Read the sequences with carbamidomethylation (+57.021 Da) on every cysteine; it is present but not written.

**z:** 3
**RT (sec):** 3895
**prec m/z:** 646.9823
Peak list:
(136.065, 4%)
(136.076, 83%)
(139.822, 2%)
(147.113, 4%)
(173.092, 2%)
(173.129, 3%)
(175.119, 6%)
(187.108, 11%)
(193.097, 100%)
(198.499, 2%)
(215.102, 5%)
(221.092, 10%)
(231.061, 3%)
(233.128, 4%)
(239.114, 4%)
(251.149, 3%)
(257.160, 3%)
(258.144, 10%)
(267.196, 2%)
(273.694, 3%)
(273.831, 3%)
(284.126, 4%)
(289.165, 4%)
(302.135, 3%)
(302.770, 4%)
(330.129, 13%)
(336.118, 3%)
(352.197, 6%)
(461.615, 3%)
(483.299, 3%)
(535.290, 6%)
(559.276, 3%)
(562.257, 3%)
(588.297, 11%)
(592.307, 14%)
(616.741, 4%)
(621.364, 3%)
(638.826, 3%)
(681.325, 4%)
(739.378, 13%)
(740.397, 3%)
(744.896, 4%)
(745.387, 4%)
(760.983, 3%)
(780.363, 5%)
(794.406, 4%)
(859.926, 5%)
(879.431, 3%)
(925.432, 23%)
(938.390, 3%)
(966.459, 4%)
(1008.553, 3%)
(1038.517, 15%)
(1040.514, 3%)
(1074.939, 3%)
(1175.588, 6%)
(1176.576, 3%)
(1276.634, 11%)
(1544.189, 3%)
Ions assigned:
136.076: Imm-Y
147.113: y1+
187.108: internal-DV-CO
193.097: a2+
215.102: internal-DV
221.092: b2+
231.061: internal-DD
239.114: internal-TH
251.149: internal-HL
257.160: y2-H2O+
258.144: y2-NH3+
330.129: internal-DDV
336.118: b3+
352.197: internal-ITH
535.290: y4+
588.297: y10++
592.307: y5+
638.826: y11++
739.378: y6+
744.896: y13++
859.926: y15++
925.432: y8+
1038.517: y9+
1175.588: y10+
1276.634: y11+
Proposed sequence: GYDDVITHLGEFGPYQK [0.99]
Elemental formula: C89H127N21O28 | Error: +4.7 ppm | Matched intensity: 77% | Bond coverage: 11 of 16 | From protein: Organic cation transporter protein (Orct, Q9VCA2) | Measured neutral mass: 1937.925 Da | Stretches of unproven order: G1-Y2, V5-I6, G10-E11, P14-Q16

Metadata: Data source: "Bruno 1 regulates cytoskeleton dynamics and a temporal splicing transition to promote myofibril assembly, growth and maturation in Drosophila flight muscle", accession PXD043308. Organism(s): Drosophila melanogaster. The study examines how the CELF family RNA-binding protein Bruno 1 (Bru1) controls myofibril assembly, growth and maturation and a developmental splicing transition in Drosophila indirect flight muscle. Whole-proteome label-free mass spectrometry compared control (w1118) and bru1 mutant (bru1M2) flight muscle at 72 h after puparium formation and in 1-day adults, with 4 biological replicates per genotype, alongside mRNA-Seq. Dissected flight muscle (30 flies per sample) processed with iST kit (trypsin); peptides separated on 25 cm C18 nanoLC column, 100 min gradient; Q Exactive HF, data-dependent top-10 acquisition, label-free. Sample conditions: material: flight muscle. Proteolysis: trypsin. Instrument: Q Exactive HF; fragmentation: HCD.